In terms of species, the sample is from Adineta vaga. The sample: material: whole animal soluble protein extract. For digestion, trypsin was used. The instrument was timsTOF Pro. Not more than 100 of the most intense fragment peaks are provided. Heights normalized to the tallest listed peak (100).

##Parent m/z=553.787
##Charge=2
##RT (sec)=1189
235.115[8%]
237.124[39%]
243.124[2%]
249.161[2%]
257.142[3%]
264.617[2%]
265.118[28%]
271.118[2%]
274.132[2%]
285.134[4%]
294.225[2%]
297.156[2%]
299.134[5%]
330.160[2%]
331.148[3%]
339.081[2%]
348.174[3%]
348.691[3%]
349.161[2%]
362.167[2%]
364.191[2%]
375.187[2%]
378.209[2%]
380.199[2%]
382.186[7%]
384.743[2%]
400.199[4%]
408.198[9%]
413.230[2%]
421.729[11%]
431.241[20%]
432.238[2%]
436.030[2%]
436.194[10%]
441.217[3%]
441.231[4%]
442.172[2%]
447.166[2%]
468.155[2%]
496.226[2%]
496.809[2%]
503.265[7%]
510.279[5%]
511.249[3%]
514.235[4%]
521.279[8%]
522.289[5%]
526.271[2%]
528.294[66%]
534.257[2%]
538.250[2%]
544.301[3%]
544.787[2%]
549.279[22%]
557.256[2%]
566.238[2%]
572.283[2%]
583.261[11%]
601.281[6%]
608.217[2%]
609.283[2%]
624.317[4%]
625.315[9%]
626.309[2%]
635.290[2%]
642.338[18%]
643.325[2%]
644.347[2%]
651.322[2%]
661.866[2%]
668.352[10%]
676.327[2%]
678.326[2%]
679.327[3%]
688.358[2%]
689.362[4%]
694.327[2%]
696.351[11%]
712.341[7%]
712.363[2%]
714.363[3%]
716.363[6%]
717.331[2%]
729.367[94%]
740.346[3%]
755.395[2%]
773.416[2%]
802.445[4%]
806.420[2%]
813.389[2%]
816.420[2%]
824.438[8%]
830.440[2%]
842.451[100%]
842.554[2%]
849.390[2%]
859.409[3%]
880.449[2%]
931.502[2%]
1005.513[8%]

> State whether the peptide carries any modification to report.
No, none to report.

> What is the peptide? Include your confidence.
TYISNPHFK
ID confidence: 99%

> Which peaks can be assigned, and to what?
237.12 -> a2; 265.12 -> b2; 285.13 -> internal HF; 299.13 -> internal SNP; 349.16 -> internal NPH; 378.21 -> b3; 382.19 -> internal PHF; 413.23 -> y3-H2O; 421.73 -> y7++; 431.24 -> y3; 436.19 -> internal SNPH; 503.27 -> y8++; 510.28 -> y4-H2O; 528.29 -> y4; 544.79 -> parent-H2O++; 625.32 -> y5-NH3; 642.34 -> y5; 676.33 -> b6; 712.34 -> y6-NH3; 729.37 -> y6; 813.39 -> b7; 824.44 -> y7-H2O; 842.45 -> y7; 1005.51 -> y8

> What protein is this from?
Repulsive guidance molecule C-terminal domain-containing protein (EDS130_LOCUS2415, A0A813PFX7, Adineta ricciae), residues 290 to 298; number of other genes with the same peptide: 9.

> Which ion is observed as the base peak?
m/z 842.451 is labelled y7, which refers to the last 7 residues (ISNPHFK), charge 1+.